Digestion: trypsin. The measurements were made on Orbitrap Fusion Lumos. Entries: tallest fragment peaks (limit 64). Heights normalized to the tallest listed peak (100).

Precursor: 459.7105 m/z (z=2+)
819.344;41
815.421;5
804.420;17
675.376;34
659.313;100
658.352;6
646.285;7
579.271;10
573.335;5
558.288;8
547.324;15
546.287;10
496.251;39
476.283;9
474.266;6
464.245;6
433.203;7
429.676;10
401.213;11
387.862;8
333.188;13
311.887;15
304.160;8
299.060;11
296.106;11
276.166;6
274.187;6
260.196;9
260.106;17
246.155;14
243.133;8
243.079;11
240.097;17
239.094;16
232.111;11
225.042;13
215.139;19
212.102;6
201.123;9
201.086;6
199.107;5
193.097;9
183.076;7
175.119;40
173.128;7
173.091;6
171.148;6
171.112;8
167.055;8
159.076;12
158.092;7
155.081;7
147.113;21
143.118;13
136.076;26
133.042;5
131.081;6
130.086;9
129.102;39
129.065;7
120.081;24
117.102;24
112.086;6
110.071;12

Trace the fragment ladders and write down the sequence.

From precursor m/z 459.7105 and charge 2+, the neutral mass comes to 917.406 Da.

In the y series, reading runs from the C-terminus and begins at water plus a proton (19.018):
y1 175.119: +156.101 = R
y3 333.188: +158.069 = maybe A + S, or G + T; order not shown
y4 496.251: +163.063 = Y
y5 659.313: +163.062 = Y
y6 819.344: +160.031 = C(+57.02)
MH+ - last y ion: 99.07 = V

Result: VC[Carbamidomethyl]YY(158.069 Da)R, incomplete where a mass is shown.

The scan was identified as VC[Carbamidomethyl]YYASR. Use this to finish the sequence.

- AS: calculated 158.069, observed 158.069
The peptide's calculated mass is 917.407 Da.

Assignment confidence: 98%
Peak annotations: y5 659.313; y6 819.344; y1 175.119; y4 496.251; imm Y 136.076; b2 260.106; y3 333.188; a2 232.111; y1-NH3 158.092; imm R-NH3 112.086; imm C(cam) 133.042